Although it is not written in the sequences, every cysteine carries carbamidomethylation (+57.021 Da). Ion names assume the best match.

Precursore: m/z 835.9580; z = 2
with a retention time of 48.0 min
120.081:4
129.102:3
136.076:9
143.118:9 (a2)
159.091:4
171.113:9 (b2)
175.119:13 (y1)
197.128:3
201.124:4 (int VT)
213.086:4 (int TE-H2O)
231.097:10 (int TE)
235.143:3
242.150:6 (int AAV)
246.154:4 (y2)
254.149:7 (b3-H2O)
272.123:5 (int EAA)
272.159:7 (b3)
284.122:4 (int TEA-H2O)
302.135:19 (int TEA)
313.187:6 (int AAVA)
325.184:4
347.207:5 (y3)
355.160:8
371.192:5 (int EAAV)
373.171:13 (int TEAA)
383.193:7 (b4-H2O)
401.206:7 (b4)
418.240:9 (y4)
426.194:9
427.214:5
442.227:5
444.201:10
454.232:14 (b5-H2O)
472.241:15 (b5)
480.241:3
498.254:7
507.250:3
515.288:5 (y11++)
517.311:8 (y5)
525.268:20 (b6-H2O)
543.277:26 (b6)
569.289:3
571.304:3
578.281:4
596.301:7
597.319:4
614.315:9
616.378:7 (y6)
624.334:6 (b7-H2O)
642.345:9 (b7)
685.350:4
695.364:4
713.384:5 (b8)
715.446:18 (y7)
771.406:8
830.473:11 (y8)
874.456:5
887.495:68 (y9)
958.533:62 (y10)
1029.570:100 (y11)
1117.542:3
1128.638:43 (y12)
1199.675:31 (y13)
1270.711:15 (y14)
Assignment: AVTEAAVAAGDVVVATAR, 0.99
Mass error: +0.9 ppm; Protein's organism: Frankia alni; Observed mass: 1669.901 Da; Order not fixed by the main ion series: A1-V2

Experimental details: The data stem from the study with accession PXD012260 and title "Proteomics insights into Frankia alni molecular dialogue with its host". The sample was prepared from Frankia alni ACN14a. Conditions of this sample: strain: ACN14a. The digesting enzyme was trypsin. Spectra from Q Exactive.